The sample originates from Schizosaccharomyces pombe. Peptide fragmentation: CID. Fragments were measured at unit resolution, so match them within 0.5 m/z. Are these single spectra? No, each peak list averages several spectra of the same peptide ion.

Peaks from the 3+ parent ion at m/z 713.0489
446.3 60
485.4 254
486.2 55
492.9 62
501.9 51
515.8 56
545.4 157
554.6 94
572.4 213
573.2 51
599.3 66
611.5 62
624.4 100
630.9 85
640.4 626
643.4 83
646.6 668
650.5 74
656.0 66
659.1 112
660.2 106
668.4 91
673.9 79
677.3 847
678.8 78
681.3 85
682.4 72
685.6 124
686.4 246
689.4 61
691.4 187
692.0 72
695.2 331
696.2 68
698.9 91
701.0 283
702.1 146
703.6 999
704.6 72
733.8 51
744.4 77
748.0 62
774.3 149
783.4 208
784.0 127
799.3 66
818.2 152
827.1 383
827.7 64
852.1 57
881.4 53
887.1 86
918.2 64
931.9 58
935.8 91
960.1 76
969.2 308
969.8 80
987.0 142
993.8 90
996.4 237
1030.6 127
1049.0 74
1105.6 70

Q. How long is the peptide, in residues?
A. Peptide length = 20 residues.

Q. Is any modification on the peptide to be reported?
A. Yes. Modification entry: oxidation on M13.

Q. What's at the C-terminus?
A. It is lysine (K).

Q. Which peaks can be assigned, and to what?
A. 485.4 y4, 572.4 y5 +S, 643.4 y6 +A, 744.4 y7 +T, 554.6 y10 2+ +SEM(ox), 969.2 y18 2+, 1030.6 b10, 748.0 b14 2+, 783.4 b15 2+ +A, 827.1 b16 2+ +S, 996.4 b19 2+ +PLQ, 818.2 b16-H2O 2+, 646.6 y12 2+ or y18 3+, 486.2 y4 iso1

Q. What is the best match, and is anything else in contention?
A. VTPGLIHQAISEM(ox)TASPLQK (confidence 0.99)

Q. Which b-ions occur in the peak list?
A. b10, b14, b15, b16 and b19.

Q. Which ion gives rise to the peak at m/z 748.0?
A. The annotation at m/z 748.0 is b14 2+, which stands for the first 14 residues (VTPGLIHQAISEMT), charge 2+.

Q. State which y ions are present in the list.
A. y4, y5, y6, y7, y10 and y18.

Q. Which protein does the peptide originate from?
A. Origin recognition complex subunit 1 (orc1, P54789), residues 577 to 596.